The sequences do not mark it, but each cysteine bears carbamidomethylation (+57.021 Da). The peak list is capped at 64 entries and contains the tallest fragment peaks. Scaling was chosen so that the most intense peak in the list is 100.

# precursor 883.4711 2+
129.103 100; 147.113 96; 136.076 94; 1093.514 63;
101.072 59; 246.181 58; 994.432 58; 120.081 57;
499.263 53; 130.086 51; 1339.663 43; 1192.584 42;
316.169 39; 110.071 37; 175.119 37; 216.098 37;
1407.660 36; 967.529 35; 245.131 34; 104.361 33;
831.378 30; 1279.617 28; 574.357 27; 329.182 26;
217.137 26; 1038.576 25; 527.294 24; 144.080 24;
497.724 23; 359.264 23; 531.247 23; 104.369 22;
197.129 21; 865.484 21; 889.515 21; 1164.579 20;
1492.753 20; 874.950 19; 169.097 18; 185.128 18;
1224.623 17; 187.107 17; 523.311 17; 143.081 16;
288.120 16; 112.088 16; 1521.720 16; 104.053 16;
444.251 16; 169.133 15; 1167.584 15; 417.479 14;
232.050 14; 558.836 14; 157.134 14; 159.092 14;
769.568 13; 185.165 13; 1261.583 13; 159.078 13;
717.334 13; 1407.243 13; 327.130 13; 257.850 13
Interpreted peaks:
101.07,imm Q
104.05,imm M
112.09,imm R-NH3
129.10,y1-H2O
130.09,y1-NH3
136.08,imm Y
147.11,y1
246.18,y2
329.18,int SQL
359.26,y3
497.72,b9++
499.26,b4
574.36,y5
717.33,b6
831.38,b8
874.95,precursor-NH3++
994.43,b9
1093.51,b10
1164.58,a11
1192.58,b11
1261.58,b12-H2O
1279.62,b12
1407.66,b13
Top candidate: RLNDSMGGYVVSQLVK, 99%
Modifications: none
Mass error: +4.8 ppm
Share of listed intensity explained: 51%
Bonds covered: 10 of 15
Measured neutral mass: 1764.928 Da
Residues the ladder does not order: R1-D4, S5-M6

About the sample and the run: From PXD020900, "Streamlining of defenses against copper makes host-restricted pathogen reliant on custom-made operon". Biological source: Bordetella bronchiseptica. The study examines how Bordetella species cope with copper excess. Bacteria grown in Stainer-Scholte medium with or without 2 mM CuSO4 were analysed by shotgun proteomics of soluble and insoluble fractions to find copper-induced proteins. Sample conditions: material: cells; medium: Stainer-Scholte medium. Proteins were digested with trypsin. Acquired on Q Exactive.